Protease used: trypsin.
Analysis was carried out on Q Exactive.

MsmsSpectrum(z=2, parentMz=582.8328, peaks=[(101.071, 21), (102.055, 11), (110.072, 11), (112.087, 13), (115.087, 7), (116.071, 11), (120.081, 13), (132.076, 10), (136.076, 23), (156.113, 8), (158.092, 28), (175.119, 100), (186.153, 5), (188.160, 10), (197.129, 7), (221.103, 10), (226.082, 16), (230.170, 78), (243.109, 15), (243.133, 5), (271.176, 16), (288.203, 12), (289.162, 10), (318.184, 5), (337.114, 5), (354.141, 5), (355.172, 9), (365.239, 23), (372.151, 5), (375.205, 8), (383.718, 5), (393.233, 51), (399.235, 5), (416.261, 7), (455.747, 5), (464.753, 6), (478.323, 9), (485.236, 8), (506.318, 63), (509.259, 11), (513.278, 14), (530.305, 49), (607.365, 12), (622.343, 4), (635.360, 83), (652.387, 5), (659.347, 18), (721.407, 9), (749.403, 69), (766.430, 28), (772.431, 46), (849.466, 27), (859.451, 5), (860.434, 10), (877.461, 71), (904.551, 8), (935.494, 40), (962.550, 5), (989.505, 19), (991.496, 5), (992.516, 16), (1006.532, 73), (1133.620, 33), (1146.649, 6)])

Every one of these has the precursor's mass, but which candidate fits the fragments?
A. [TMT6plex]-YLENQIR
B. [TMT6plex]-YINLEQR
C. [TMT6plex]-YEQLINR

(A)

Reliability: 99%
Marked peaks: 101.071 -> Imm-Q; 102.055 -> Imm-E; 112.087 -> Imm-R-NH3; 136.076 -> Imm-Y; 158.092 -> y1-NH3; 175.119 -> y1; 230.170 -> whole tag; 243.109 -> int(NQ); 243.133 -> int(LE); 271.176 -> y2-NH3; 288.203 -> y2; 354.141 -> int(ENQ-H2O); 365.239 -> a1; 372.151 -> int(ENQ); 393.233 -> b1; 399.235 -> y3-NH3; 416.261 -> y3; 478.323 -> a2; 485.236 -> int(LENQ); 506.318 -> b2; 513.278 -> y4-NH3; 530.305 -> y4; 607.365 -> a3; 635.360 -> b3; 659.347 -> y5; 721.407 -> a4; 749.403 -> b4; 772.431 -> y6; 849.466 -> a5; 859.451 -> b5-H2O; 860.434 -> b5-NH3; 877.461 -> b5